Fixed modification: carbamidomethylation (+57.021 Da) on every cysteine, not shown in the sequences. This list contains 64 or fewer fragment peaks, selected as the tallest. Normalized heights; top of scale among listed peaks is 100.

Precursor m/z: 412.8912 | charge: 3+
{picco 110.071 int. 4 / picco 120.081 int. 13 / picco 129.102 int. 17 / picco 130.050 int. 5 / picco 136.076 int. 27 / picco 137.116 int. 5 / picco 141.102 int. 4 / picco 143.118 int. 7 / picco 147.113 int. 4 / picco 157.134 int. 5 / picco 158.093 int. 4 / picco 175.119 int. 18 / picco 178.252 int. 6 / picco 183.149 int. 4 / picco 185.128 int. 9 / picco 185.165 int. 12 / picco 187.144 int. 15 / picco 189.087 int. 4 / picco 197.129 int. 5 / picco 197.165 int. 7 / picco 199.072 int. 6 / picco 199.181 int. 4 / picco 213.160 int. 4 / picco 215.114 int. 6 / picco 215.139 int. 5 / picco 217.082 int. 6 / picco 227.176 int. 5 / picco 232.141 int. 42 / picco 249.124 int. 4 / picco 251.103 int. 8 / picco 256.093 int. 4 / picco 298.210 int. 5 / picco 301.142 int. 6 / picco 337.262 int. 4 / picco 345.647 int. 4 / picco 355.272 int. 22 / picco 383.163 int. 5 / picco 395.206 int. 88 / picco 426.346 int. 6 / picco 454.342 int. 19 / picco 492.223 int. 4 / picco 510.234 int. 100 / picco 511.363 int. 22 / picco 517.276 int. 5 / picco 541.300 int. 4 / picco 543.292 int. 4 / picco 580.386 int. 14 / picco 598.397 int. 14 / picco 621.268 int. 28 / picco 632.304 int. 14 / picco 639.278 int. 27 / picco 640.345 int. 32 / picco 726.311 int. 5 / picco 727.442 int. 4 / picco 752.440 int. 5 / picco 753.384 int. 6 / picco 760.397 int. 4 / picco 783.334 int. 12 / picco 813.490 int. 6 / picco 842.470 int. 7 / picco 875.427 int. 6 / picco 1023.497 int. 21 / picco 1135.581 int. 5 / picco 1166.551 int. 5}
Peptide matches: {"KLLVGSEDYGR": 0.99}
Modifications: none
Formula: C54H89N15O18
Theoretical neutral mass: 1235.6510 Da
Matched intensity: 66%
Backbone bonds with an ion: 8 of 10
Organism: Homo sapiens
Measured neutral mass: 1235.652 Da
Stretches of unproven order: K1-L3
Assigned peaks:
immonium Y 136.076
y1-NH3 158.093
y1 175.119
internal LV-CO 185.165
internal SE-CO 189.087
internal SE-H2O 199.072
internal LL-CO 199.181
internal LV 213.160
y2-NH3 215.114
internal SE 217.082
internal LL 227.176
y2 232.141
b3-H2O 337.262
b3 355.272
y7-H2O(2+) 383.163
y3 395.206
a4 426.346
b4 454.342
y4-H2O 492.223
y4 510.234
b5 511.363
b6-H2O 580.386
b6 598.397
y5-H2O 621.268
y5 639.278
y6 726.311
b7 727.442
y7 783.334
b8 842.470

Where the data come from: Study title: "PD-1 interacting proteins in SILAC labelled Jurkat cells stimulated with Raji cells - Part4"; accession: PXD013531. The origin of the sample is Homo sapiens. Experimental condition: strain: Jurkat T cells with heavy-labelled Raji B cells; material: PD-1-OST affinity-purified complexes from cell lysate; extract: Strep-Tactin affinity purification. The enzyme used for digestion was trypsin. Mass spectrometer: Orbitrap Fusion Lumos. Multiply charged fragments may be listed at their singly charged m/z, since the data were charge-deconvoluted.